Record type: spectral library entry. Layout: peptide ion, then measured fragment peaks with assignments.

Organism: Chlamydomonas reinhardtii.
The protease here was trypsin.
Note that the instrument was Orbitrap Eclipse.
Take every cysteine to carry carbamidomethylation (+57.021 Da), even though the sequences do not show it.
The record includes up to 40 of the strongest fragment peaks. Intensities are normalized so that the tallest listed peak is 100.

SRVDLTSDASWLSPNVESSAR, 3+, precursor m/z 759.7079
159.0917 41 imm W
181.5160 11
201.1232 3 internal LS
212.1030 4 internal PN
274.1186 4 internal SW
387.2031 3 internal SWL
420.2201 7 y4
430.2172 30 y8²⁺
458.2362 5 b4
473.7333 17 y9²⁺
507.7466 4 b10-H2O²⁺
516.7517 5 b10²⁺
549.2629 11 y5
571.3201 4 b5
586.7881 3
596.2956 3
600.7858 18 b11-H2O²⁺
609.7913 7 b11²⁺
623.3154 3 y11²⁺
648.3300 7 y6
657.3278 8 b12-H2O²⁺
666.3333 11 b12²⁺
672.3671 4 b6
700.8439 6 b13-H2O²⁺
709.8489 10 b13²⁺
753.7051 8 prec-H2O³⁺
762.3731 8 y7
859.4260 83 y8
874.4257 13 b8
945.4624 13 b9
946.4579 100 y9
1014.4840 24 b10-H2O
1032.4946 34 b10
1059.5416 34 y10
1190.5780 5 a11
1202.6002 5
1218.5734 28 b11
1245.6195 5 y11
1331.6564 12 b12
1418.6896 9 b13
Chance of being right: 0.99